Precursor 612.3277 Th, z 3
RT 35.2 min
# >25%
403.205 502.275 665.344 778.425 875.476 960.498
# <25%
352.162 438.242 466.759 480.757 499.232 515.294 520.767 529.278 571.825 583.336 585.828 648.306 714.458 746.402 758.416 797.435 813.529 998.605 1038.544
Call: DVHFLK[Carbamidomethyl]YPIYVGGNR (prob. 75%)
Marked peaks: y4 403.205, y5 502.275, y6 665.344, y7 778.425, y8 875.476, y8^2 438.242, y9 1038.544, b3 352.162, b4 499.232, b6 797.435, b7 960.498, b7^2 480.757, b8^2 529.278, b9^2 585.828, y6-NH3 648.306, b8-NH3^2 520.767, int HFLK[Carbamidomethyl] 583.336

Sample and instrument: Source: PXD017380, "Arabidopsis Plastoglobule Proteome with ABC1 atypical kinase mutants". The sample is from Arabidopsis thaliana. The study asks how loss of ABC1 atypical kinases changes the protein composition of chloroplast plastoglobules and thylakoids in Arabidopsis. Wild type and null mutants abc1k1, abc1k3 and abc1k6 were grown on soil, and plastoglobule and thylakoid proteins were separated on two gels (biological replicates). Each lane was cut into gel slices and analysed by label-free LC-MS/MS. The sample: strain: Col-0; time: 2.5 weeks growth; medium: soil, 16 hour photoperiod. Enzyme: trypsin. The data come from Q Exactive.